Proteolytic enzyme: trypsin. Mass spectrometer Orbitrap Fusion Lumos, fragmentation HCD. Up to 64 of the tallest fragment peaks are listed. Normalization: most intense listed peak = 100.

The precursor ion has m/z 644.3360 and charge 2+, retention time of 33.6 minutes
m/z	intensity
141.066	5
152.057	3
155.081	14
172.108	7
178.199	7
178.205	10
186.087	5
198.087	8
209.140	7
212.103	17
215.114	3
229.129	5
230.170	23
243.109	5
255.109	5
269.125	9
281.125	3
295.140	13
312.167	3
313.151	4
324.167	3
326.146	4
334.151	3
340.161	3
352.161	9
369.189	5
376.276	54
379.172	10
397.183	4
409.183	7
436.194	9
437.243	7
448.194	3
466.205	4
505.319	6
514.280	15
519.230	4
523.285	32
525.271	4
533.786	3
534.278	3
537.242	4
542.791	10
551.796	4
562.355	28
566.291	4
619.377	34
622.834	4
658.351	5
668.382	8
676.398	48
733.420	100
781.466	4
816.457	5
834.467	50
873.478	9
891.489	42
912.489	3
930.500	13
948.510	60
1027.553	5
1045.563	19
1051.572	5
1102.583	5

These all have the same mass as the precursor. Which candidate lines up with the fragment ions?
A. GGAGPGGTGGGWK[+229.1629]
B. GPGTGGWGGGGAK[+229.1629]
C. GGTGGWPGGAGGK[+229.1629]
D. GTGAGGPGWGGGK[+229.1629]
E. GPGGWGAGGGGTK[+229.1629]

GGAGPGGTGGGWK[+229.1629], labeled A. b and y ion matches: 16 for A, 4 for B, 1 for C, 2 for D and 4 for E.

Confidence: near certain
Interpreted peaks: y1 376.276; y2 562.355; y3 619.377; y4 676.398; y5 733.420; y6 834.467; y7 891.489; y8 948.510; y9 1045.563; y9²⁺ 523.285; y10 1102.583; y10²⁺ 551.796; b3 186.087; b4 243.109; b5 340.161; b6 397.183; y6-H2O 816.457; y7-H2O 873.478; y7-H2O²⁺ 437.243; y8-H2O 930.500; y9-H2O 1027.553; y9-H2O²⁺ 514.280; y10-H2O²⁺ 542.791; b6-H2O 379.172; b7-H2O 436.194; b8-H2O 537.242; a4 215.114; a5 312.167; a6 369.189; GP internal 155.081; GPG internal 212.103; GPGG internal 269.125; PGGT internal 313.151; whole tag 230.170